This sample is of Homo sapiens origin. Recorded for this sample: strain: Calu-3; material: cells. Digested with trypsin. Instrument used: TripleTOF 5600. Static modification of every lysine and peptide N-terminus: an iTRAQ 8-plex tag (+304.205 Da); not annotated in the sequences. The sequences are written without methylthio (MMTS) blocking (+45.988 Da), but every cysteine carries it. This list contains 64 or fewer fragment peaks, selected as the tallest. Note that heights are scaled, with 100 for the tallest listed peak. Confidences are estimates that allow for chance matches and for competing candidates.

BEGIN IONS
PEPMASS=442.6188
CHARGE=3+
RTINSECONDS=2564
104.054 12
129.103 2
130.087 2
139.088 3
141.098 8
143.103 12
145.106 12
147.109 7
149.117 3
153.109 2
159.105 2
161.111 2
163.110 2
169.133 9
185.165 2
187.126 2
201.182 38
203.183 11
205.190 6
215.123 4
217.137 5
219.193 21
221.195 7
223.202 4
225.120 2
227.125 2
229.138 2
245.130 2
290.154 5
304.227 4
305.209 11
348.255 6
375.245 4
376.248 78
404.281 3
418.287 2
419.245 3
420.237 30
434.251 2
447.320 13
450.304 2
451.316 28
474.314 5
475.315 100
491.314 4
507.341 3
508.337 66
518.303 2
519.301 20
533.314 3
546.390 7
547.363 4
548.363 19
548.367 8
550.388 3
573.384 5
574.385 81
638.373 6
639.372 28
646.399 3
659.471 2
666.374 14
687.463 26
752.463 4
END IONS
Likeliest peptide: AVVLMGK (very strong)
Error: -1.2 ppm; Explained intensity: 60%; Bond coverage: 6 of 6; Species: Homo sapiens; Precursor neutral mass: 1324.835 Da; Order not fixed by the main ion series: none
Marked peaks: [(475.32, "b2"), (574.39, "b3"), (376.25, "b1"), (508.34, "y2"), (451.32, "y1"), (639.37, "y3"), (687.46, "b4"), (447.32, "a2"), (104.05, "M immonium"), (305.21, "cleaved tag"), (546.39, "a3"), (348.26, "a1"), (217.14, "LM-CO internal"), (752.46, "y4"), (491.31, "y2-NH3"), (659.47, "a4"), (245.13, "LM internal")]